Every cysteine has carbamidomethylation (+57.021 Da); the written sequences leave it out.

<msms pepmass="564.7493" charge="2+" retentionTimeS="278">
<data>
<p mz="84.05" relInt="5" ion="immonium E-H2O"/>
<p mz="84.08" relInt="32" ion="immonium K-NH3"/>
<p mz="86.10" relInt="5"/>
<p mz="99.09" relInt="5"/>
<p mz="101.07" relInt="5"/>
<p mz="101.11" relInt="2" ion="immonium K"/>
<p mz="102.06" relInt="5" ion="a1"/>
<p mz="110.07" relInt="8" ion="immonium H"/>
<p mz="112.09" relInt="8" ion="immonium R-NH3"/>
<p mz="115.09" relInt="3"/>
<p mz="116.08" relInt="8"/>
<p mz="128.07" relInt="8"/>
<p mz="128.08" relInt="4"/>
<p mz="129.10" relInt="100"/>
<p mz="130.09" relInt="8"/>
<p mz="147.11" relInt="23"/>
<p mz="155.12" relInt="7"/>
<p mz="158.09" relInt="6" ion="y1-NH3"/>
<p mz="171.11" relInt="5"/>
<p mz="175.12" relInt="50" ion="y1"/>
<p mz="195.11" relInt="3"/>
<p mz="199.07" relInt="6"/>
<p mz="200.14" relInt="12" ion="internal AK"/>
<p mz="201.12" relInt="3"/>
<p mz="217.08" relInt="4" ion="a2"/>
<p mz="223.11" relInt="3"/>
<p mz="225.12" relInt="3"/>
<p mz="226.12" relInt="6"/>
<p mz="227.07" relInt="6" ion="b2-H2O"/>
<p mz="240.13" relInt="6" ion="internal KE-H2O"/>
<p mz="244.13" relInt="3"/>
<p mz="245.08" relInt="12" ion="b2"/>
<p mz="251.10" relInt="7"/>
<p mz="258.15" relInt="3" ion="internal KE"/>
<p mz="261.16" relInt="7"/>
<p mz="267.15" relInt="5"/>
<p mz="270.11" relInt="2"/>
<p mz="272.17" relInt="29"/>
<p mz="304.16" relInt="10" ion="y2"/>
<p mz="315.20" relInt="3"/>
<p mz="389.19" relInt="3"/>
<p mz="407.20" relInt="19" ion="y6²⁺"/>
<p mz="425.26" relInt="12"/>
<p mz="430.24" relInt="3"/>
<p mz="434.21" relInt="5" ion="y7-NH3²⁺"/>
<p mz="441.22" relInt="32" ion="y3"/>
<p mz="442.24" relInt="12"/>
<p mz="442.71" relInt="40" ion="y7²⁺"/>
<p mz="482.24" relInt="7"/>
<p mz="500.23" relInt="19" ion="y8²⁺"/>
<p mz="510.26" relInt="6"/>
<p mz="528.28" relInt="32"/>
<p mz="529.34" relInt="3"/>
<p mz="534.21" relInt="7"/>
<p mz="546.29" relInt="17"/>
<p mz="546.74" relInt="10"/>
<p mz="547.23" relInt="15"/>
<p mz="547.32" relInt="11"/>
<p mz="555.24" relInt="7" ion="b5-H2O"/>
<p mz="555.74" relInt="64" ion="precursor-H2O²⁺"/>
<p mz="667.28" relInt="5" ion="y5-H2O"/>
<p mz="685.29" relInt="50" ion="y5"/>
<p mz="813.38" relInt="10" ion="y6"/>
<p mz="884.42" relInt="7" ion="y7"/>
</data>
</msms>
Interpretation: EDAKEDHER
Conf.: confident, 99%
PTMs: none
Monoisotopic mass: 1127.4843 Da
Precursor error: -0.3 ppm
Matched intensity: 52%
Backbone bonds with an ion: 7 of 8
Protein: Nuclear pore complex protein Nup107 (NUP107, P57740)
Location: 834-842
Measured neutral mass: 1127.484 Da

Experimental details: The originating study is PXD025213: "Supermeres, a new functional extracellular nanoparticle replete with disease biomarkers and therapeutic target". This one is from Homo sapiens. Proteins were proteolysed with trypsin. Spectra were recorded on Q Exactive Plus using HCD fragmentation.